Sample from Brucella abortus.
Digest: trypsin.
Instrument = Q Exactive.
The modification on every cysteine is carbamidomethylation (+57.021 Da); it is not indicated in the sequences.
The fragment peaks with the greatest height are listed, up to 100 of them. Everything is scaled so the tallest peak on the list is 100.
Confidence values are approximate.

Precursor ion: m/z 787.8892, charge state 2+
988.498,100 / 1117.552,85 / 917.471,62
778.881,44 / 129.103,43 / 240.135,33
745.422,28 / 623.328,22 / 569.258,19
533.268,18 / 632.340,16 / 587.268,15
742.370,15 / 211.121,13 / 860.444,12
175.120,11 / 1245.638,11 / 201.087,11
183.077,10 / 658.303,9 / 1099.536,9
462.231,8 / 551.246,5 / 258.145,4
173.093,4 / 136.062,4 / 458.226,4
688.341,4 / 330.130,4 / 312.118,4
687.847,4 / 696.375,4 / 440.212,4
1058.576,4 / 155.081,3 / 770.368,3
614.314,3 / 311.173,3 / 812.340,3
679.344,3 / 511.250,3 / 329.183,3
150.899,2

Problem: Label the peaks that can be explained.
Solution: [(173.093, "a2"), (175.120, "y1"), (183.077, "b2-H2O"), (201.087, "b2"), (240.135, "int EK-H2O"), (258.145, "int EK"), (311.173, "int AEK-H2O"), (312.118, "b3-H2O"), (329.183, "int AEK"), (330.130, "b3"), (440.212, "b4-H2O"), (458.226, "b4"), (462.231, "y4"), (533.268, "y5"), (569.258, "b5-H2O"), (587.268, "b5"), (623.328, "y12++"), (632.340, "y6"), (658.303, "b6"), (687.847, "y13++"), (745.422, "y7"), (778.881, "precursor-H2O++"), (812.340, "b8-H2O"), (860.444, "y8"), (917.471, "y9"), (988.498, "y10"), (1099.536, "y11-H2O"), (1117.552, "y11"), (1245.638, "y12")]

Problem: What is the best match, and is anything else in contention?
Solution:
* EAEKEAGDIVASAER: 0.99